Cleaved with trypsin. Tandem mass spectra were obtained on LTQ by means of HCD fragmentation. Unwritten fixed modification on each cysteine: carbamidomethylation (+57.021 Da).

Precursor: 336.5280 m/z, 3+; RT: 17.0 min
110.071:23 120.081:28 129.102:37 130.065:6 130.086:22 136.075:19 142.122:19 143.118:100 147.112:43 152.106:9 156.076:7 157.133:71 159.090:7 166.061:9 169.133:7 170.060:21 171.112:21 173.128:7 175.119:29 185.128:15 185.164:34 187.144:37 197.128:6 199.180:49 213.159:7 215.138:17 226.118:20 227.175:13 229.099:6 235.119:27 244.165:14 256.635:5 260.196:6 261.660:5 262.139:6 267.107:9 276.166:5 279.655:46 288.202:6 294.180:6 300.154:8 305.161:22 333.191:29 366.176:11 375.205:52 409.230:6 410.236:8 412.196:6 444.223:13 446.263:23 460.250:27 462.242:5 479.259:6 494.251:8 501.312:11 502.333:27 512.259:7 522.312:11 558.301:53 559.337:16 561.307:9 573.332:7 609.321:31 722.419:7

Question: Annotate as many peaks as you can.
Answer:
m/z 147.112: y_1
m/z 375.205: y_3
m/z 512.259: y_4
m/z 256.635: y_4^2+
m/z 609.321: y_5
m/z 305.161: y_5^2+
m/z 185.128: b_2
m/z 129.102: y_1-H2O
m/z 130.086: y_1-NH3
m/z 494.251: y_4-H2O
m/z 157.133: a_2
m/z 110.071: immonium H

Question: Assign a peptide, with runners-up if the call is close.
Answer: {"ALLTPHPMK": 0.98}

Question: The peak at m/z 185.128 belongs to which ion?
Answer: The peak at m/z 185.128 is b_2: the first 2 residues (AL), charge 1+.